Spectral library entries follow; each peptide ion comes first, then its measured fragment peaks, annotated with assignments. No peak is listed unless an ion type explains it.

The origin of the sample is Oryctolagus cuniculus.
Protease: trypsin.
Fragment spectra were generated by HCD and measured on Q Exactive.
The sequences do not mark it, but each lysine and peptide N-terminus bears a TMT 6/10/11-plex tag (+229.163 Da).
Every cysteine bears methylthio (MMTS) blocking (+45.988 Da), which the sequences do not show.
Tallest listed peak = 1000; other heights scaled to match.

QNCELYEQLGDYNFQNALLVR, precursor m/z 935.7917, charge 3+
m/z 1522.7964 I 81 "y13"
m/z 1409.7031 I 197 "y12"
m/z 1155.4980 I 101 "b7"
m/z 1074.6012 I 171 "y9"
m/z 1026.4520 I 215 "b6"
m/z 960.5563 I 112 "y8"
m/z 863.3938 I 572 "b5"
m/z 835.3986 I 121 "a5"
m/z 813.4927 I 85 "y7"
m/z 750.3105 I 395 "b4"
m/z 722.3181 I 84 "a4"
m/z 685.4346 I 115 "y6"
m/z 621.2674 I 130 "b3"
m/z 571.3914 I 117 "y5"
m/z 500.3540 I 124 "y4"
m/z 472.2705 I 119 "b2"
m/z 421.1704 I 74 "YEQ internal"
m/z 387.2706 I 81 "y3"
m/z 358.2283 I 94 "b1"
m/z 330.2339 I 49 "a1"
m/z 293.1127 I 94 "YE internal"
m/z 274.1868 I 106 "y2"
m/z 265.1173 I 75 "YE-CO internal"
m/z 230.1701 I 137 "cleaved tag"
m/z 175.1188 I 323 "y1"
m/z 136.0756 I 1000 "imm. Y"
m/z 120.0807 I 64 "imm. F"
m/z 102.0553 I 155 "imm. E"
m/z 101.0713 I 172 "imm. Q"
Est. probability: 0.99